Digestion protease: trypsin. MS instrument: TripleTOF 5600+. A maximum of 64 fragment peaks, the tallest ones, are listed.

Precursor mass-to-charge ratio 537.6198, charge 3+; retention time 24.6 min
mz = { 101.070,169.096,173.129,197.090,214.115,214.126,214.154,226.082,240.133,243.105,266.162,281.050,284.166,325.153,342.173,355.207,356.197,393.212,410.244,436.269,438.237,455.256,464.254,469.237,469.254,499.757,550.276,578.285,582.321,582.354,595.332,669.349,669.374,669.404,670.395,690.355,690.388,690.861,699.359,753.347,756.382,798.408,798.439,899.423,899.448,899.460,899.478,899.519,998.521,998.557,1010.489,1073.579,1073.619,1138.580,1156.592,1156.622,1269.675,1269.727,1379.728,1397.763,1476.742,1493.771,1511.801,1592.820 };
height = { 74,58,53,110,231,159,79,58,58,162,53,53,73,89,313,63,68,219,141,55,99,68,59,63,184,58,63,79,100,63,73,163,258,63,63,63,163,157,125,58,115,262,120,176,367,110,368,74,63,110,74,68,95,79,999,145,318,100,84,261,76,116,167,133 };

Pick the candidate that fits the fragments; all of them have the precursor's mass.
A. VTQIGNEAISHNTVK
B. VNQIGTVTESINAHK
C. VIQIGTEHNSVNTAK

B: VNQIGTVTESINAHK. The b and y ions that match come to 5 for A, 16 for B and 2 for C.

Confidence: 0.99
Fragment ions:
  101.070 immonium Q
  197.090 b2-NH3
  214.115 b2
  266.162 y2-H2O
  325.153 b3-NH3
  342.173 b3
  355.207 y3
  438.237 b4-NH3
  455.256 b4
  469.254 y4
  499.757 y9 2+
  595.332 b6-H2O
  669.374 y6
  690.355 y13-H2O 2+
  690.861 y13-NH3 2+
  699.359 y13 2+
  756.382 y14 2+
  798.408 y7
  899.460 y8
  998.521 y9
  1138.580 y11-H2O
  1156.592 y11
  1269.675 y12
  1379.728 y13-H2O
  1397.763 y13
  1493.771 y14-H2O
  1511.801 y14